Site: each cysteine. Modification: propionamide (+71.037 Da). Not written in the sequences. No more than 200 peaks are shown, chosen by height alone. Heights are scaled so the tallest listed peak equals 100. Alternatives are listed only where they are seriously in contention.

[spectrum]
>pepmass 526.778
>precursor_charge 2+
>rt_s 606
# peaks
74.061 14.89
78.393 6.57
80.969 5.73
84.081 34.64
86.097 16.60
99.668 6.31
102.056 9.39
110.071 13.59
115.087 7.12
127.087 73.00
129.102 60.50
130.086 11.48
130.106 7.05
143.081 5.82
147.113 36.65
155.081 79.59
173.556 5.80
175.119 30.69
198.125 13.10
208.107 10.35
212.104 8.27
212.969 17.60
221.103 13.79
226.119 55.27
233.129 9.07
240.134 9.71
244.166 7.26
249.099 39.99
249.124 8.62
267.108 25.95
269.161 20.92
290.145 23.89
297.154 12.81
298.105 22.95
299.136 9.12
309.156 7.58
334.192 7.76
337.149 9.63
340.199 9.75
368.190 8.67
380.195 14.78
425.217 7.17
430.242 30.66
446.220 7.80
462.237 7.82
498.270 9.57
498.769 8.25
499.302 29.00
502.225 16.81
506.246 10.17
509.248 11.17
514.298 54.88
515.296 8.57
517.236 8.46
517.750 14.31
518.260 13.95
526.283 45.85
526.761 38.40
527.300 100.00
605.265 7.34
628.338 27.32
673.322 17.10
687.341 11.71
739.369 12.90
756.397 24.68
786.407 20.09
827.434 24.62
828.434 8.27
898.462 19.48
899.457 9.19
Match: GPAAQNPGNVK [0.99]
Modifications: none | Chemical formula: C44H73N15O15 | Monoisotopic mass: 1051.5411 Da | Intensity explained: 48% | Peptide ends: one end was not made by the enzyme
Identified fragments: y1 = 147.113 | y5 = 514.298 | y6 = 628.338 | y7 = 756.397 | y8 = 827.434 | y9 = 898.462 | y10^2+ = 498.270 | b2 = 155.081 | b3 = 226.119 | b4 = 297.154 | b5 = 425.217 | y1-H2O = 129.102 | y1-NH3 = 130.086 | y7-NH3 = 739.369 | b3-H2O = 208.107 | a2 = 127.087 | a3 = 198.125 | a4 = 269.161 | precursor-NH3^2+ = 518.260 | internal-AA-CO = 115.087 | internal-AA = 143.081 | internal-NP = 212.104 | internal-PAA = 240.134 | internal-PAAQ = 368.190 | immonium K-NH3 = 84.081 | y1-H2O isotope = 130.106 | y10^2+ isotope = 498.769 | y8 isotope = 828.434 | y9 isotope = 899.457

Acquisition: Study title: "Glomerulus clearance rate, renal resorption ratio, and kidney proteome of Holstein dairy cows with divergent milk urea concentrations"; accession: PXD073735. Sample: Bos taurus. Conditions of this sample: strain: German Holstein; material: kidney cortex and medulla; medium: total mixed ration, 15% crude protein. The proteins were cleaved with trypsin. Source instrument: Q Exactive HF.